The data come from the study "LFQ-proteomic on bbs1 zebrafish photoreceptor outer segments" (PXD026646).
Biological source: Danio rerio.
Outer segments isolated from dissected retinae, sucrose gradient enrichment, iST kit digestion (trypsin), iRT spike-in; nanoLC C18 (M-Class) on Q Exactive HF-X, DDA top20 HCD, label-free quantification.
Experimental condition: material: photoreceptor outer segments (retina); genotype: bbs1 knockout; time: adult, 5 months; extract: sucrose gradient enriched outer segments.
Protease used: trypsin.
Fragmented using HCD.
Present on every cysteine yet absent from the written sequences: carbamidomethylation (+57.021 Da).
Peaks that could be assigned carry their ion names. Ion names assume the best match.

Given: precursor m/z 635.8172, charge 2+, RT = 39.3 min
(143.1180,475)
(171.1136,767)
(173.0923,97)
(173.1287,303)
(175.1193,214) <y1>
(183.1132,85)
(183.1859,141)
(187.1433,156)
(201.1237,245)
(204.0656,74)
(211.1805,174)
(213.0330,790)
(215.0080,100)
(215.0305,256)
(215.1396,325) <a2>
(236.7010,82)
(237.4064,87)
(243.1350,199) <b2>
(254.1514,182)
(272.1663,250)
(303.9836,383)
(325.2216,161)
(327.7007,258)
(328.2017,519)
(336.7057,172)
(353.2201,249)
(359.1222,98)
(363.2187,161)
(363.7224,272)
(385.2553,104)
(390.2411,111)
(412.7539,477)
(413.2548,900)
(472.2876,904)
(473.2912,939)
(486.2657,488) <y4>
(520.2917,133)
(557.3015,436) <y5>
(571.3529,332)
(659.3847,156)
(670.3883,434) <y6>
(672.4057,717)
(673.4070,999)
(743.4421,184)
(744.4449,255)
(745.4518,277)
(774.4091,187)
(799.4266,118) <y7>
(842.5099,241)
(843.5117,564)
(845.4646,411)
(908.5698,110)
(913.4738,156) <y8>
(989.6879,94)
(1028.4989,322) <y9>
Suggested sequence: IEDNELAPVDR
Confidence: very high, 99%
Lower-ranked matches: none
Modified residues: none; Calculated mass: 1269.6201 Da; Mass error: -0.2 ppm; Share of listed intensity explained: 16%; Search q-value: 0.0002; Protein: Villin-1 (vil1, F1QVU3); Residues: 407-417; Taxon: Danio rerio; Observed mass: 1269.620 Da; Stretches of unproven order: I1-E2, P8-D10